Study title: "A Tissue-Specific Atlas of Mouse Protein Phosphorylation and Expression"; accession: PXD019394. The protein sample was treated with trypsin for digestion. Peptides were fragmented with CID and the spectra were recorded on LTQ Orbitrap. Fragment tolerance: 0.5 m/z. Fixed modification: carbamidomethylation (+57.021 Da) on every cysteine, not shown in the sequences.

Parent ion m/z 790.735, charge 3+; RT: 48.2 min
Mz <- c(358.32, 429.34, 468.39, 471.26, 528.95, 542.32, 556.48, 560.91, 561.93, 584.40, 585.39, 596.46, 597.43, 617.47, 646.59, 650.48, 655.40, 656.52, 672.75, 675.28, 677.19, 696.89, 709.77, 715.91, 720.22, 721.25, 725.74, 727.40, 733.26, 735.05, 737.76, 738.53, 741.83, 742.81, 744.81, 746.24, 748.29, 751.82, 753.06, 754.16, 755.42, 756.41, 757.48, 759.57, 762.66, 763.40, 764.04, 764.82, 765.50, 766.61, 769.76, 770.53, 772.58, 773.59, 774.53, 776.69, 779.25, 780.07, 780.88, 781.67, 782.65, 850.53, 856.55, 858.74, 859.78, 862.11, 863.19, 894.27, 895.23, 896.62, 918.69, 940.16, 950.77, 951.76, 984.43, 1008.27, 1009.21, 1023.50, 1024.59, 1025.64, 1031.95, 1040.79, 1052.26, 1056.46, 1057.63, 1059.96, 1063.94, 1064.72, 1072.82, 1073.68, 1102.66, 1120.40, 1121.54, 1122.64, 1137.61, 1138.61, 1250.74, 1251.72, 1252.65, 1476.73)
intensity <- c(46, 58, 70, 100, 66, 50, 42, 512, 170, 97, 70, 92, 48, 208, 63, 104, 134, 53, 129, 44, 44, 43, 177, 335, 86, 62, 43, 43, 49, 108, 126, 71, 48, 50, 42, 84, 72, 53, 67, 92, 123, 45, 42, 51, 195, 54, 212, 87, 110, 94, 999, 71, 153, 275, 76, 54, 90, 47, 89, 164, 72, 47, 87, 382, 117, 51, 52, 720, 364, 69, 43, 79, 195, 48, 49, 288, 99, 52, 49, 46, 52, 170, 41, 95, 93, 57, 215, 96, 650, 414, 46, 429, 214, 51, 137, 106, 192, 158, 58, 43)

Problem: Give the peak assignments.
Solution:
ion	m/z
b4	471.26
y9++ or b11-NH3++	560.91
b5	584.40
y16+++	596.46
y5	650.48
b6	655.40
b6 13C	656.52
y11-H2O++ or y18+++	672.75
y13++	746.24
y6-NH3	748.29
a7	755.42
y6 or b7-H2O	765.50
y15++	858.74
y7	894.27
y7 13C	895.23
y17++	950.77
y18++ or b10	1008.27
y8	1023.50
y19++	1072.82
y9	1120.40
y9 13C	1121.54
b11	1137.61
b11 13C	1138.61
b12	1250.74
b12 13C	1251.72
b14	1476.73

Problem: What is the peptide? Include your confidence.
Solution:
#1 LIEDLAKPGAELPEEDEAM(+15.99)KR (0.99)

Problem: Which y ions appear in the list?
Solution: y5, y7, y8, y9, y13, y15, y16, y17 and y19.

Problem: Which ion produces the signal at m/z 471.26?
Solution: The ion b4 gives the peak at m/z 471.26; it corresponds to the first 4 residues (LIED), charge 1+.

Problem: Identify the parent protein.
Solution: Ryanodine receptor 2 (Ryr2, E9Q401), residues 3639 to 3659.